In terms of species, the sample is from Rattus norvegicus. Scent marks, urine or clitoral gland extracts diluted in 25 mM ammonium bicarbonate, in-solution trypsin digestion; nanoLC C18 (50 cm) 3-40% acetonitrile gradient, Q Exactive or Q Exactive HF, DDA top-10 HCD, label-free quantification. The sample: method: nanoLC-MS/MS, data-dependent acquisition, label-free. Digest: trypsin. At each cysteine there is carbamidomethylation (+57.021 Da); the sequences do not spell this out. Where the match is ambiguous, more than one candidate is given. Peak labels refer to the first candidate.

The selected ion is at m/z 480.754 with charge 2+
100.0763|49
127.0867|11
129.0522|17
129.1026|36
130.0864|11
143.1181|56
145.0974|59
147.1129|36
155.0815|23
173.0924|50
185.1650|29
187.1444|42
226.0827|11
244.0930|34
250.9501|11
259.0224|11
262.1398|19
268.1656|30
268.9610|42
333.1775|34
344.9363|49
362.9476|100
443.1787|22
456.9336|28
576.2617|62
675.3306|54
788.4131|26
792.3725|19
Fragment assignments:
| m/z | ion |
|---|---|
| 147.1129 | y1 |
| 262.1398 | y2 |
| 333.1775 | y3 |
| 576.2617 | y5 |
| 675.3306 | y6 |
| 788.4131 | y7 |
| 173.0924 | b2 |
| 129.1026 | y1-18 |
| 130.0864 | y1-17 |
| 155.0815 | b2-18 |
| 268.1656 | b3-18 |
| 145.0974 | a2 |
| 226.0827 | internal-NE-18 |
| 244.0930 | internal-NE |
Likeliest peptide: ATLVNEADK
Confidence: 0.99
Also possible: nothing close
Modified residues: none; Formula: C40H69N11O16; Calculated monoisotopic mass: 959.4924 Da; Share of listed intensity explained: 50%; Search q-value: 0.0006; Source protein: Aminopeptidase N (Anpep, P15684); Organism: Rattus norvegicus; Precursor neutral mass: 959.493 Da